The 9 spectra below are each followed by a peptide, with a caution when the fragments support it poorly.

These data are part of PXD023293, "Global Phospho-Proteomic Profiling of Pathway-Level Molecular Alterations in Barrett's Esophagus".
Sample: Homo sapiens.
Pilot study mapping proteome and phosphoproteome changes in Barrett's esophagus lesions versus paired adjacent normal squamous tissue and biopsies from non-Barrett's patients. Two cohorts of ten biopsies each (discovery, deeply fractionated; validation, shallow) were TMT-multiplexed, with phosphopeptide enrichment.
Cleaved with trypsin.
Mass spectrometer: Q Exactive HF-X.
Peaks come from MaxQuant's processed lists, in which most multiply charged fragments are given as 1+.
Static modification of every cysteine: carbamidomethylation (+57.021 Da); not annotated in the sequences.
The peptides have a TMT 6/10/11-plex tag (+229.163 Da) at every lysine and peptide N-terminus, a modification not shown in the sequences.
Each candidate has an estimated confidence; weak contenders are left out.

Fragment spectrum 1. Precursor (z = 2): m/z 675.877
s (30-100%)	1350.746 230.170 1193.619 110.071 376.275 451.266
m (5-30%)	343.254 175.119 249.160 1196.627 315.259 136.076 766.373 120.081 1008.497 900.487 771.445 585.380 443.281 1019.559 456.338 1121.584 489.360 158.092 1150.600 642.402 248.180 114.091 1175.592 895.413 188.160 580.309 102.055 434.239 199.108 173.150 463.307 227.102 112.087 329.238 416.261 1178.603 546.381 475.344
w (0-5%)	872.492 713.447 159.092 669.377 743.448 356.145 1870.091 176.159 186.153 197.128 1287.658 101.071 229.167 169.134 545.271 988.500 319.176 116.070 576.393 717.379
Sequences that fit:
  LELGEELYR (prob. 55%)
  LLEGEELYR (prob. 30%)
Labelled peaks, assuming the first:
y1 175.119
y3 451.266
y4 580.309
y6 766.373
y8 1008.497
b1 343.254
b3 585.380
b4 642.402
b5 771.445
b6 900.487
y1-NH3 158.092
y3-NH3 434.239
a1 315.259
a5 743.448
a6 872.492
precursor 1350.746
imm. E 102.055
imm. R-NH3 112.087
imm. Y 136.076
cleaved tag 230.170

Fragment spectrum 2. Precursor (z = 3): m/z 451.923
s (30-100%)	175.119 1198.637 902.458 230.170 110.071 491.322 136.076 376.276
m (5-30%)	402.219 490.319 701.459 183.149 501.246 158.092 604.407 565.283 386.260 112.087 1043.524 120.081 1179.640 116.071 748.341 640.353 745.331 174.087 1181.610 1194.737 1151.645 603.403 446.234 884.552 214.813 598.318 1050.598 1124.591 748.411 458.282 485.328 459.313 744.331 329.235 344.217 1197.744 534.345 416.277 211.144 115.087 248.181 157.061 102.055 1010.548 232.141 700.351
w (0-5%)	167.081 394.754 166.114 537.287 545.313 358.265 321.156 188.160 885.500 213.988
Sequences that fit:
  NSKDFER (prob. 30%)
Labelled peaks:
y1 175.119
y6 1010.548
b1 344.217
b3²⁺ 394.754
b5 1050.598
b6 1179.640
y1-NH3 158.092
a6 1151.645
imm. E 102.055
imm. R-NH3 112.087
imm. F 120.081
cleaved tag 230.170

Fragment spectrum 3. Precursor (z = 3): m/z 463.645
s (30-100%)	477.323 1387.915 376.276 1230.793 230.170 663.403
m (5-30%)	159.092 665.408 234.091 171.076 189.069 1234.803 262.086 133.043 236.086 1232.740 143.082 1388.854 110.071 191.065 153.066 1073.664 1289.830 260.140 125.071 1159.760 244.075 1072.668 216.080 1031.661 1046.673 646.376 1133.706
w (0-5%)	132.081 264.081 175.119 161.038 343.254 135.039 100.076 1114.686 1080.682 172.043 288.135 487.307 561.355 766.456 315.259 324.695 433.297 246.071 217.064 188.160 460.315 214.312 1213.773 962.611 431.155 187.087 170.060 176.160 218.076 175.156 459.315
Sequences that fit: no reliable match

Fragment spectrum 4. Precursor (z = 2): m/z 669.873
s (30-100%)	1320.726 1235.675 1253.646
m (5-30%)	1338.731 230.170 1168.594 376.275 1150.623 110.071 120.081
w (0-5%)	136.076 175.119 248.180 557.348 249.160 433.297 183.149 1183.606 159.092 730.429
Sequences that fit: no confident match

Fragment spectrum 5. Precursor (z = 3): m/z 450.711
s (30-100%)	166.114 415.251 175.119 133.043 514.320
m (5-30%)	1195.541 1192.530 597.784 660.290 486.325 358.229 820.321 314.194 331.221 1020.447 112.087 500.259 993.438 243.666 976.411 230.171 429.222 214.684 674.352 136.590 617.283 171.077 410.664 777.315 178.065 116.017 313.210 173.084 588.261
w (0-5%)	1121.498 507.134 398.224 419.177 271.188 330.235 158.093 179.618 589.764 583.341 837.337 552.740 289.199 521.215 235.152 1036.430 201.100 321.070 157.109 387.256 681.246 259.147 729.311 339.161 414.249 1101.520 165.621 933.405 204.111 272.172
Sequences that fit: unknown

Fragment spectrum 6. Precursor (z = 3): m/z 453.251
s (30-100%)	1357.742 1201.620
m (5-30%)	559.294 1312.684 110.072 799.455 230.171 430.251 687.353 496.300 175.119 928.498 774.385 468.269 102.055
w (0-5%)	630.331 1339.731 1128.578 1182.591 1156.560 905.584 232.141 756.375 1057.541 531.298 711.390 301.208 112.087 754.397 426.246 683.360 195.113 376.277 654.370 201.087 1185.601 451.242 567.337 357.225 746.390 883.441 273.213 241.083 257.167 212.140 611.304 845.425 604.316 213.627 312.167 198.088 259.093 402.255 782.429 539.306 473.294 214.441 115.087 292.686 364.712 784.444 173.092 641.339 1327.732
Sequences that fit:
  APVSGSRSPDR (prob. 45%)
Labelled peaks:
y1 175.119
y5 630.331
y7 774.385
y10 1057.541
b1 301.208
y7-H2O 756.375
a1 273.213
precursor 1357.742
imm. R-NH3 112.087
cleaved tag 230.171

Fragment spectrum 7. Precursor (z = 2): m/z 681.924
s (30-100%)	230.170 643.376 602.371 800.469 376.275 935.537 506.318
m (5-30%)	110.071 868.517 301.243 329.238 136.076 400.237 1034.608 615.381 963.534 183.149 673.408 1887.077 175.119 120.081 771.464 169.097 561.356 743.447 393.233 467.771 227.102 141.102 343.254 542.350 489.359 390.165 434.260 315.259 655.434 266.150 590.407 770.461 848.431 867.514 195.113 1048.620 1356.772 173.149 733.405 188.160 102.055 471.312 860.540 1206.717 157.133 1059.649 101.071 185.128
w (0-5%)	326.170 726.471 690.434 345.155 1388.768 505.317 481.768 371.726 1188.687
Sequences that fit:
  VPAFETLK (prob. 55%)
Labelled peaks:
y1 376.275
y2 489.359
y3 590.407
y7 1034.608
b1 329.238
a1 301.243
precursor-NH3²⁺ 673.408
imm. E 102.055
imm. F 120.081
cleaved tag 230.170

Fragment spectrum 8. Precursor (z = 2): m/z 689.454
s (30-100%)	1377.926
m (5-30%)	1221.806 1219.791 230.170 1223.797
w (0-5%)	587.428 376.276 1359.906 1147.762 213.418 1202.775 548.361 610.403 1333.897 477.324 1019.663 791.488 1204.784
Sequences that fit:
  KSGVATK (prob. 85%)
Labelled peaks:
y1 376.276
y2 477.324
y3 548.361
y6 791.488
b1 587.428
cleaved tag 230.170

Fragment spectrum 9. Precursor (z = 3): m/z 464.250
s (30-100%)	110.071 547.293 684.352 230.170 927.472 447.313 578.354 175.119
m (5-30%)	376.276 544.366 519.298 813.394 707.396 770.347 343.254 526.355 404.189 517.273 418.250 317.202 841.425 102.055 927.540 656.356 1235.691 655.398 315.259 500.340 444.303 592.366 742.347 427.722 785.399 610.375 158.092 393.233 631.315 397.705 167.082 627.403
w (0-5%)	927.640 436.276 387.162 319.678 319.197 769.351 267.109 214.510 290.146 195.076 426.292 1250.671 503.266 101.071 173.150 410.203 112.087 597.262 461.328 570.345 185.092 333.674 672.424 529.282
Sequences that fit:
  STEHEMAK (prob. 95%)
Labelled peaks:
y1 376.276
y2 447.313
y3 578.354
y4 707.396
b1 317.202
b2 418.250
b3 547.293
b4 684.352
b5 813.394
b3-H2O 529.282
b4-H2O²⁺ 333.674
a3 519.298
a4 656.356
a5 785.399
internal EH 267.109
imm. E 102.055
imm. H 110.071
cleaved tag 230.170